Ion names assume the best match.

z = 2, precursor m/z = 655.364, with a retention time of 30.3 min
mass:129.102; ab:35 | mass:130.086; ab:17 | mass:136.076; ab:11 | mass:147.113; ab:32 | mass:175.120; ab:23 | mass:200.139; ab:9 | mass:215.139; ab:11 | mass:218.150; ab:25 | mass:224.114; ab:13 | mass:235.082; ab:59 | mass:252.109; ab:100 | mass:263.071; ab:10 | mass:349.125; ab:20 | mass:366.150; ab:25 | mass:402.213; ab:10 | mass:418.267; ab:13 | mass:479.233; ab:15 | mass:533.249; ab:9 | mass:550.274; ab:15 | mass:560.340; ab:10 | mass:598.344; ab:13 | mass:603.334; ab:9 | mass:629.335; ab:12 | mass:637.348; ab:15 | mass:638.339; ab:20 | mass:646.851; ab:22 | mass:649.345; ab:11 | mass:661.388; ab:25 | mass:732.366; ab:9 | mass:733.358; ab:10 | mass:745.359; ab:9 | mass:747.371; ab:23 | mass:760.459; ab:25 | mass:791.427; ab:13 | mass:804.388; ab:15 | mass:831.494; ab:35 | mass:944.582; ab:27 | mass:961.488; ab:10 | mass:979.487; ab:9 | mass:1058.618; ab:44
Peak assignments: {"252.109": "b2", "235.082": "b2-NH3", "1058.618": "y11", "129.102": "y1-H2O", "831.494": "y9", "147.113": "y1", "944.582": "y10", "661.388": "y7", "218.150": "y2", "366.150": "b3", "760.459": "y8", "646.851": "prec-NH3^2", "349.125": "b3-NH3", "130.086": "y1-NH3", "479.233": "b4", "550.274": "b5", "224.114": "a2", "418.267": "y4", "598.344": "y12^2", "649.345": "b6", "402.213": "b8-H2O^2", "733.358": "b7-NH3", "560.340": "y6", "961.488": "b10-H2O", "533.249": "b5-NH3", "200.139": "y2-H2O", "979.487": "b10"}
Match: NHNLAVTAASLAK, probability 99%
Molecular formula: C56H96N18O18; Backbone bonds with an ion: 11 of 12; Measured neutral mass: 1308.713 Da; Residues the ladder does not order: none

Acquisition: The sample: organism: Metallosphaera javensis; material: whole cells; treatment: none (host monoculture). Digestion protease: trypsin. Data were collected with HCD fragmentation on Orbitrap Exploris 480.